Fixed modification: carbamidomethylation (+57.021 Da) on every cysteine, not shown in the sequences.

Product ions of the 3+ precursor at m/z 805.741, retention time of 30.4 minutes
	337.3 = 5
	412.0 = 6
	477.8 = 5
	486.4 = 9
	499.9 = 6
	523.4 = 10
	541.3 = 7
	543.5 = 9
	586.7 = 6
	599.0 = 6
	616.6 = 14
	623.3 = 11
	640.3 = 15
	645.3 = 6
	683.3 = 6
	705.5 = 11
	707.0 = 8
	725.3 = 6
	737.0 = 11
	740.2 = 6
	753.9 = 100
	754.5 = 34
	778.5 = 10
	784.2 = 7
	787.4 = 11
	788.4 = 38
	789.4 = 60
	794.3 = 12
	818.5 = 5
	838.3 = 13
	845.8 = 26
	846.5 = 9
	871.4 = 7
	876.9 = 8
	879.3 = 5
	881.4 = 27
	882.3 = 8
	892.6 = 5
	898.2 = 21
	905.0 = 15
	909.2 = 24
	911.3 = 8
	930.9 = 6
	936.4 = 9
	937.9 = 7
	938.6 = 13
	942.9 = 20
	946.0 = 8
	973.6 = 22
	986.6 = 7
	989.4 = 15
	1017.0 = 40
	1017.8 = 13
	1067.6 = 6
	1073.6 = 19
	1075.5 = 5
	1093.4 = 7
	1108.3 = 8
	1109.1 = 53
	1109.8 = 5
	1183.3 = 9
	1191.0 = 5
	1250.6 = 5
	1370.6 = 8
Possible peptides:
#1 VVAISALALAGCGSSSSSSSSSSSKK, very high
Chemical formula: C97H171N29O40S
Bonds covered: 13 of 25
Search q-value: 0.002
From protein: Lipoprotein, FMN-binding protein (lp_1070, F9UMN8)
Protein positions: 12-37
Taxon: Lactiplantibacillus plantarum
Observed mass: 2414.201 Da
Specificity: one end was not made by the enzyme
Annotated peaks: 753.9 is y16²⁺ | 789.4 is y17²⁺ | 1109.1 is y24²⁺ | 1017.0 is y22²⁺ | 881.4 is y19²⁺ | 845.8 is y18²⁺ | 909.2 is b10 | 973.6 is y21²⁺ | 1073.6 is y23²⁺ | 616.6 is y13²⁺ | 838.3 is b9 | 623.3 is y6 | 486.4 is y10²⁺ | 1183.3 is b13 | 937.9 is y20²⁺ | 541.3 is b6 | 645.3 is y14²⁺

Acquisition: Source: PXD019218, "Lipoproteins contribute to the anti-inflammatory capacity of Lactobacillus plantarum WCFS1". Origin (species): Lactiplantibacillus plantarum WCFS1. The sample: strain: WCFS1; material: culture supernatant proteins; medium: chemically defined medium; extract: TCA precipitation, SDS-PAGE gel slices; genotype: lgt deletion mutant; fraction: gel slice 5. Peptides were generated by digestion with trypsin. Fragment spectra were generated by CID and measured on LTQ Orbitrap. Fragment m/z values are accurate only to about 0.5.